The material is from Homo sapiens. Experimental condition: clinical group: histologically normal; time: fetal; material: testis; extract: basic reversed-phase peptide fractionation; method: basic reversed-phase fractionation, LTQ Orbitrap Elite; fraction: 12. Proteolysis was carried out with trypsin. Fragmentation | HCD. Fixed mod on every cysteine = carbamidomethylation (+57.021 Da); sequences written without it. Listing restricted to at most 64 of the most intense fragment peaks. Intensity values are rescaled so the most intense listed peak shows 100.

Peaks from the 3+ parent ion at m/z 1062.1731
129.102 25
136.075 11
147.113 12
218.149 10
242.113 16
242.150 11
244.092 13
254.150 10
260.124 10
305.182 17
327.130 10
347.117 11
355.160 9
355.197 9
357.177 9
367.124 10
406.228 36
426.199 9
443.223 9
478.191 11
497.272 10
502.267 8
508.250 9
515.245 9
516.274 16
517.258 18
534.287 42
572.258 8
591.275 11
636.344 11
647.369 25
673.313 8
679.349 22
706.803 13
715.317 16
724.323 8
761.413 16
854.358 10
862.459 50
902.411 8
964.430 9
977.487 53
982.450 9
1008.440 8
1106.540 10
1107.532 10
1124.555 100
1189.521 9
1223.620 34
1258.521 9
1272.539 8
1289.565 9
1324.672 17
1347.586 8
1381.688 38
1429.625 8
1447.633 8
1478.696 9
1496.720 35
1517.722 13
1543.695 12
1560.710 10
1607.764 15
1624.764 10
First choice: [Carbamyl]-KGDVVHCWYTGTLQDGTVFDTNIQTSAK
Match probability: 99%
Formula: C138H210N38O47S | Calculated mass: 3183.4931 Da | Precursor error: +1.4 ppm | Share of listed intensity explained: 81% | Bonds covered: 20 of 27 | Residues whose order the peaks leave open: K1-G2, D3-V4, V5-H6, C7-T10, G11-T12
Labelled peaks:
129.102 25 y(1)-H2O
136.075 11 imm(Y)
147.113 12 y(1)
218.149 10 y(2)
242.113 16 TGT-H2O internal
242.150 11 LQ internal
244.092 13 QD internal
254.150 10 ?
260.124 10 TGT internal
305.182 17 y(3)
327.130 10 b(3)-NH3
347.117 11 CW internal
355.160 9 ?
355.197 9 ?
357.177 9 LQD internal
367.124 10 ?
406.228 36 y(4)
426.199 9 b(4)-NH3
443.223 9 b(4)
478.191 11 FDTN internal
497.272 10 ?
502.267 8 ?
508.250 9 ?
515.245 9 ?
516.274 16 y(5)-H2O
517.258 18 y(5)-NH3
534.287 42 y(5)
572.258 8 ?
591.275 11 ?
636.344 11 ?
647.369 25 y(6)
673.313 8 ?
679.349 22 b(6)
706.803 13 ?
715.317 16 b(12)-H2O²⁺
724.323 8 b(12)²⁺
761.413 16 y(7)
854.358 10 ?
862.459 50 y(8)
902.411 8 b(15)²⁺
964.430 9 ?
977.487 53 y(9)
982.450 9 ?
1008.440 8 b(8)-NH3
1106.540 10 y(10)-H2O
1107.532 10 y(10)-NH3
1124.555 100 y(10)
1189.521 9 ?
1223.620 34 y(11)
1258.521 9 ?
1272.539 8 b(10)-NH3
1289.565 9 b(10)
1324.672 17 y(12)
1347.586 8 ?
1381.688 38 y(13)
1429.625 8 b(12)-H2O
1447.633 8 b(12)
1478.696 9 y(26)²⁺
1496.720 35 y(14)
1517.722 13 ?
1543.695 12 b(13)-NH3
1560.710 10 b(13)
1607.764 15 y(15)-NH3
1624.764 10 y(15)